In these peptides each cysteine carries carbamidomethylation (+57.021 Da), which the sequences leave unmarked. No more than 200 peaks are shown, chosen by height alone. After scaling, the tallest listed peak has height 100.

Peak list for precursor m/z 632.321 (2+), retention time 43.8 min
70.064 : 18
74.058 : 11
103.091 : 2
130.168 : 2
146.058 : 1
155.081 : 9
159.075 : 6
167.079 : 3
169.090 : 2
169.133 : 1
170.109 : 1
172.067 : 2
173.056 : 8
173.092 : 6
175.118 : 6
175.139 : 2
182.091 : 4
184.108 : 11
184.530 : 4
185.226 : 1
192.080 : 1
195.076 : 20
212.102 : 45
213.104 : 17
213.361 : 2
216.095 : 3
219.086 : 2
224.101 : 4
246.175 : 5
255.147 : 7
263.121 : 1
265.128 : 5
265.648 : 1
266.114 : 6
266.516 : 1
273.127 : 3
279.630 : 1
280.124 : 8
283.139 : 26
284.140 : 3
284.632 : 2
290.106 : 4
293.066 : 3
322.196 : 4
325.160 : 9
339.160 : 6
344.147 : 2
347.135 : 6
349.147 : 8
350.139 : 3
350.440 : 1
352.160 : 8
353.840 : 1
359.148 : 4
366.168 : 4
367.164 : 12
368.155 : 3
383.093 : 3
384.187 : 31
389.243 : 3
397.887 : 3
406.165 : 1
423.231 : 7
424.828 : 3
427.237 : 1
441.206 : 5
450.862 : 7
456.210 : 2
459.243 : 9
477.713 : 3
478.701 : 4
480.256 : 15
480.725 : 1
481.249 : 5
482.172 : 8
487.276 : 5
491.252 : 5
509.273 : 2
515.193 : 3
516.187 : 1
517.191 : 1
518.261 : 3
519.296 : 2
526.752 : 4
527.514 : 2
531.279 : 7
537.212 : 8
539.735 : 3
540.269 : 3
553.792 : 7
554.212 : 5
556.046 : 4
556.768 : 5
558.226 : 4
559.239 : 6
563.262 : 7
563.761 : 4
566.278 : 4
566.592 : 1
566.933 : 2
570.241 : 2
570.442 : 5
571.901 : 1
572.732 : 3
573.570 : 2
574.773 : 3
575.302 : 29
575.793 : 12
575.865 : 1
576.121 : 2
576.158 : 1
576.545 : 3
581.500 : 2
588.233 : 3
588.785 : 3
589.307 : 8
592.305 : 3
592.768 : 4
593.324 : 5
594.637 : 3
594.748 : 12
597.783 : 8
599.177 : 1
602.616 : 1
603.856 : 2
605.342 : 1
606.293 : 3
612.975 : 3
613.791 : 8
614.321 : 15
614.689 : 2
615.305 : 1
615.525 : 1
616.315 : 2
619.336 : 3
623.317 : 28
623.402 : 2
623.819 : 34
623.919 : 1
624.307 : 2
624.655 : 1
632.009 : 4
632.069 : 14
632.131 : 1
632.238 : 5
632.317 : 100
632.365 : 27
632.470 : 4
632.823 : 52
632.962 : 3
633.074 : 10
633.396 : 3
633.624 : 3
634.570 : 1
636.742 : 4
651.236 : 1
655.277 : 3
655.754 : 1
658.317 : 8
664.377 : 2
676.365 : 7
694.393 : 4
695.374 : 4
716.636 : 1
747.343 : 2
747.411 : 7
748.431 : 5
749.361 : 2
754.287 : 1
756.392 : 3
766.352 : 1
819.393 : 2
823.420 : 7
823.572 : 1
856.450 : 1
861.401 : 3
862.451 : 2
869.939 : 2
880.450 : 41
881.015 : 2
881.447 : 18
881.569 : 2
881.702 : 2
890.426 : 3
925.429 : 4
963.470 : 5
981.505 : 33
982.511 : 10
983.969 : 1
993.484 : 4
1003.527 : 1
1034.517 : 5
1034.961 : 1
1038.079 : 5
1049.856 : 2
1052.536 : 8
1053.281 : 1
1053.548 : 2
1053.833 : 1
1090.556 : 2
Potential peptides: {"NPATGETLGTFR": "99%"}
PTMs: none
Formula: C54H86N16O19
Monoisotopic mass: 1262.6255 Da
Intensity explained: 53%
Backbone bonds with an ion: 9 of 11
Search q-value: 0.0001
Protein match: Aldehyde dehydrogenase (putA, I3R3V2)
Residues: 27-38
Species: Haloferax mediterranei
Order not fixed by the main ion series: T7-L8, T10-F11
Peaks accounted for: precursor²⁺ (632.317) | precursor²⁺ iso1 (632.823) | b2 (212.102) | y8 (880.450) | precursor-H2O²⁺ iso1 (623.819) | y9 (981.505) | b4 (384.187) | y11²⁺ (575.302) | precursor-H2O²⁺ (623.317) | b3 (283.139) | b2-NH3 (195.076) | immonium P (70.064) | y8 iso1 (881.447) | b2 iso1 (213.104) | y4 (480.256) | b4-NH3 (367.164) | a2 (184.108) | y9 iso1 (982.511) | int. AT-H2O (155.081) | y10 (1052.536) | a3 (255.147) | y7 (823.420) | y6-H2O (676.365) | y3 (423.231) | y1 (175.118) | int. AT (173.092) | int. TG (159.075) | b3-NH3 (266.114) | y10-H2O (1034.517) | b5 (441.206) | b3-H2O (265.128) | y9²⁺ (491.252) | y6 (694.393) | b10-NH3 (925.429) | y10-NH3²⁺ (518.261) | b3 iso1 (284.140) | int. PATGE (456.210) | y8-H2O (862.451) | y10 iso1 (1053.548) | b6 (570.241)

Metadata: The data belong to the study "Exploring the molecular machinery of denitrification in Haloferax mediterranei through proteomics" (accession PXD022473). Sample: Haloferax mediterranei ATCC 33500. The sample: strain: R-4 (ATCC 33500); material: membrane fraction (detergent micelles); genotype: wild type; treatment: anaerobic with 50 mM nitrate (denitrifying); time: 6 days anaerobic incubation; medium: 20% salt water with 0.5% yeast extract; extract: Triton X-100 solubilised membrane proteins; method: reversed-phase peptide LC, positive ESI QTOF, Auto MS/MS. Digestion was done with trypsin. For these spectra the fragmentation method was CID.